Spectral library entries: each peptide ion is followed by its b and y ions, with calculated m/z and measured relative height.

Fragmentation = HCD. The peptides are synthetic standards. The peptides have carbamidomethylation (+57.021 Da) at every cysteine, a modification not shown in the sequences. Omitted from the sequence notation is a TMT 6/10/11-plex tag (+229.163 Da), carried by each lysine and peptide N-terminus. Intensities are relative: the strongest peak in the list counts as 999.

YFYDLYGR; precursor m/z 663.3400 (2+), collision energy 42
175.12	699	y1
232.14	210	y2
393.23	559	b1
395.20	160	y3
508.29	999	y4
540.30	410	b2
623.31	70	y5
703.37	160	b3
786.38	70	y6
818.39	999	b4
931.48	100	b5
933.45	90	y7

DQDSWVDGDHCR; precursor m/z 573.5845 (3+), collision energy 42
175.12	250	y1
236.61	130	y3^2+
294.12	40	y4^2+
322.63	90	y5^2+
335.15	180	y2
345.20	210	b1
380.15	80	y6^2+
472.21	729	y3
473.26	150	b2
588.28	999	b3
644.26	350	y5
675.31	719	b4
759.28	360	y6
858.35	120	y7
861.39	100	b5
1044.43	10	y8

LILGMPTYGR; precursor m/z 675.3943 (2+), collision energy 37
175.12	390	y1
232.14	60	y2
343.25	999	b1
395.20	60	y3
456.34	470	b2
569.42	160	b3
593.30	200	y5
626.44	529	b4
757.48	629	b5
781.37	380	y7
894.45	559	y8
955.58	160	b7
1007.53	639	y9

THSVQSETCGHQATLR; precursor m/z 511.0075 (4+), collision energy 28
175.12	674	y1
234.64	450	b2^2+
278.16	999	b3^2+
288.20	125	y2
327.69	175	b4^2+
331.22	150	b1
363.21	150	y6^2+
389.25	150	y3
391.72	350	y7^2+
435.24	75	b6^2+
460.29	475	y4
468.28	549	b2
471.73	250	y8^2+
485.23	75	b11^3+
496.24	100	y13^3+
499.76	75	b7^2+
522.26	500	y9^2+
550.28	25	b8^2+
555.31	524	b3
586.78	150	y10^2+
588.35	624	y5
630.30	724	b9^2+
654.38	275	b4
694.32	375	y12^2+
725.41	200	y6
727.34	50	b11^2+
743.86	75	y13^2+
782.43	375	y7
942.46	225	y8
1043.51	175	y9
1172.55	75	y10
1259.58	50	y11